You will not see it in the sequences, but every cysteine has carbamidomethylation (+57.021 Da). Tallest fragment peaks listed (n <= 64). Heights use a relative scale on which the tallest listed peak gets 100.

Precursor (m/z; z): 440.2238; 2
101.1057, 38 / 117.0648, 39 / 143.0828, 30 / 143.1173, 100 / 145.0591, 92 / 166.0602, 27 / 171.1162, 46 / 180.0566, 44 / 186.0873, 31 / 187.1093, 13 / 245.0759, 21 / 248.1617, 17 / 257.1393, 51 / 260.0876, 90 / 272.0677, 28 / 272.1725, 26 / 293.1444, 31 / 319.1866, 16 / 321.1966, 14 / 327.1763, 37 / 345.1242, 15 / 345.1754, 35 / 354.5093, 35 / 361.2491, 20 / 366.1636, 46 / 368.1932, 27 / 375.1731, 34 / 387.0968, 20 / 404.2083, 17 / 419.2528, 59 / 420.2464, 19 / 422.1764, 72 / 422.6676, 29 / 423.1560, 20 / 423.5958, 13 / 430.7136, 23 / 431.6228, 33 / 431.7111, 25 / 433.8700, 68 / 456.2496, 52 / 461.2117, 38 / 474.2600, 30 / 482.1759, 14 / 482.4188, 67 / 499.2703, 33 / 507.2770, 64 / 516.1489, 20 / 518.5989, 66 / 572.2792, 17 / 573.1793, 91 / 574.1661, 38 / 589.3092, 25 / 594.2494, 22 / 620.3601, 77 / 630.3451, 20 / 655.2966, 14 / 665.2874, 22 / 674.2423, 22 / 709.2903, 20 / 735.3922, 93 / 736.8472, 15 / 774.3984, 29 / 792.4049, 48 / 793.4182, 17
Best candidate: SGDLSTATK
Assignment confidence: confident, 99%
Other candidates: none
Precursor error: -1.7 ppm | Explained intensity: 28% | Backbone bonds with an ion: 6 of 8 | Taxon: Homo sapiens | Observed mass: 878.433 Da | Residues the ladder does not order: T6-A7, T8-K9
Fragment assignments:
* 248.1617 = y(2)
* 420.2464 = y(4)
* 507.2770 = y(5)
* 620.3601 = y(6)
* 735.3922 = y(7)
* 368.1932 = y(7)²⁺
* 792.4049 = y(8)
* 145.0591 = b(2)
* 260.0876 = b(3)
* 774.3984 = y(8)-H2O
* 117.0648 = a(2)
* 431.7111 = prec-NH3²⁺
* 101.1057 = imm K

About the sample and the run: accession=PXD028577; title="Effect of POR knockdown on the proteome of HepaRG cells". The specimen is from Homo sapiens. Recorded for this sample: strain: HepaRG; material: differentiated HepaRG cells. Protease for the digest: trypsin. Measured on 6550 iFunnel Q-TOF LC/MS.